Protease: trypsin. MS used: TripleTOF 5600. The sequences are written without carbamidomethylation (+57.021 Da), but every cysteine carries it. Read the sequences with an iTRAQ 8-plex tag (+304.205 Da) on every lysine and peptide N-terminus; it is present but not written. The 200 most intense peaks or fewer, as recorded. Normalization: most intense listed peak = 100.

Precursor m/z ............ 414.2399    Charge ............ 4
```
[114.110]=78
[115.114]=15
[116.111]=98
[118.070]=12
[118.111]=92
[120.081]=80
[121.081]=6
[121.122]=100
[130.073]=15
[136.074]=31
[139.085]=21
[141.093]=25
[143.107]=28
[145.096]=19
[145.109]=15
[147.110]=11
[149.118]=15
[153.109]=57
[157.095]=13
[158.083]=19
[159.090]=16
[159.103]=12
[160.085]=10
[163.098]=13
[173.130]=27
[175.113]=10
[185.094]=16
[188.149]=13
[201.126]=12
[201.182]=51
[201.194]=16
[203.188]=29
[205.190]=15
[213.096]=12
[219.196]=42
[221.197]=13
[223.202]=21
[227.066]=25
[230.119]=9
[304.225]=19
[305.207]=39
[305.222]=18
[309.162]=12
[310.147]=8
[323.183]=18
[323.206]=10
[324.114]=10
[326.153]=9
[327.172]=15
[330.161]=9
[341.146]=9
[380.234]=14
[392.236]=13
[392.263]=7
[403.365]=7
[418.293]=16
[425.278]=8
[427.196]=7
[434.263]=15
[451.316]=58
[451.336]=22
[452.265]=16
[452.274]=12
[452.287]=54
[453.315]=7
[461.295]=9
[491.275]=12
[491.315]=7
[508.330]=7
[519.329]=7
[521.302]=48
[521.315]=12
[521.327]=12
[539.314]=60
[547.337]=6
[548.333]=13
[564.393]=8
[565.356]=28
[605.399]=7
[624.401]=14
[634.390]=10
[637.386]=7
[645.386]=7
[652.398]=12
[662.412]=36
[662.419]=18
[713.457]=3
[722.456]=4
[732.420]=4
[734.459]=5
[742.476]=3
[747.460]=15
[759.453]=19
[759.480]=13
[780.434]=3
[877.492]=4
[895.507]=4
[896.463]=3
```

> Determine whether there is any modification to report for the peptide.
Nope.

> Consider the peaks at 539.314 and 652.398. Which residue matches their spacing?
For a gap of 113.084, the match is leucine or isoleucine (L/I), with residue mass 113.084.

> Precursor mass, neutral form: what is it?
The calculation (m/z − 1.00728) × 4 returns 1652.930 Da.

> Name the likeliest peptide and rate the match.
FSLQDPPNK
How sure: firm

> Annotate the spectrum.
114.110 → reporter
115.114 → reporter
116.111 → reporter
118.111 → reporter
121.122 → reporter
341.146 → int(QDP)
380.234 → y4++
451.316 → y1
452.287 → b1
521.302 → b2-H2O
539.314 → b2
548.333 → y2-NH3
565.356 → y2
624.401 → a3
634.390 → b3-H2O
645.386 → y3-NH3
652.398 → b3
662.412 → y3
759.480 → y4

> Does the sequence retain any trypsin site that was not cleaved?
Count: 0.

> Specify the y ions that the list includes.
y1, y2, y3 and y4.